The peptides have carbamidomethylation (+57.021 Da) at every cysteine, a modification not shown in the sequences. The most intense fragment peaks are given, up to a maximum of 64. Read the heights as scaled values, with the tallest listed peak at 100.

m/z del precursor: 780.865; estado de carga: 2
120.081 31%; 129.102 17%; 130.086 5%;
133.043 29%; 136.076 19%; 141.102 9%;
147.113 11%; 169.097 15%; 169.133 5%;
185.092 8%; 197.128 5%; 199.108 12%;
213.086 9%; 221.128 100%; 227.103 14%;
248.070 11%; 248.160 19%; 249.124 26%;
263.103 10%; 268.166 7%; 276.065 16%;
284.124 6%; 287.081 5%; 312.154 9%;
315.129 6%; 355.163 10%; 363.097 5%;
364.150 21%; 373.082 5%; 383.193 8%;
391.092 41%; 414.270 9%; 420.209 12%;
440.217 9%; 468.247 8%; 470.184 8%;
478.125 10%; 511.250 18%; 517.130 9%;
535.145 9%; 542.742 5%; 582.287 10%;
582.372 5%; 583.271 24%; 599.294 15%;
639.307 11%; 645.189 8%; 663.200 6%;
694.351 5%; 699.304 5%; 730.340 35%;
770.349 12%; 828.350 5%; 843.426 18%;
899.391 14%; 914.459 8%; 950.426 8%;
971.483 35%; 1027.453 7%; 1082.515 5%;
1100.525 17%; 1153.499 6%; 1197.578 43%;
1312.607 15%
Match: TFDPEGAIFYGDTK (very high, 99%)
Monoisotopic mass: 1559.7144 Da
Matched intensity: 61%
Bond coverage: 11 of 13
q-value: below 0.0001
Organism: Dicentrarchus labrax
Precursor neutral mass: 1559.715 Da
Order not shown by the fragments: T1-F2, G11-D12
Ion assignments:
m/z 221.128: a2
m/z 1197.578: y11
m/z 971.483: y9
m/z 730.340: y6
m/z 120.081: imm. F
m/z 249.124: b2
m/z 583.271: y5
m/z 364.150: b3
m/z 136.076: imm. Y
m/z 248.160: y2
m/z 843.426: y7
m/z 129.102: y1-H2O
m/z 1100.525: y10
m/z 599.294: y11^2+
m/z 1312.607: y12
m/z 227.103: internal PE
m/z 420.209: y4
m/z 199.108: internal PE-CO
m/z 147.113: y1
m/z 263.103: internal FD
m/z 355.163: internal PEGA
m/z 213.086: internal DP
m/z 914.459: y8
m/z 468.247: internal PEGAI
m/z 185.092: internal DP-CO
m/z 284.124: internal PEG
m/z 1082.515: y10-H2O
m/z 130.086: y1-NH3

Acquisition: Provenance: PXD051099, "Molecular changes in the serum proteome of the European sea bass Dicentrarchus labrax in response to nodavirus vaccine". Species: Dicentrarchus labrax. Sample details: material: blood serum. Digestion of the proteins employed trypsin. The peptides were measured on Orbitrap Exploris 480.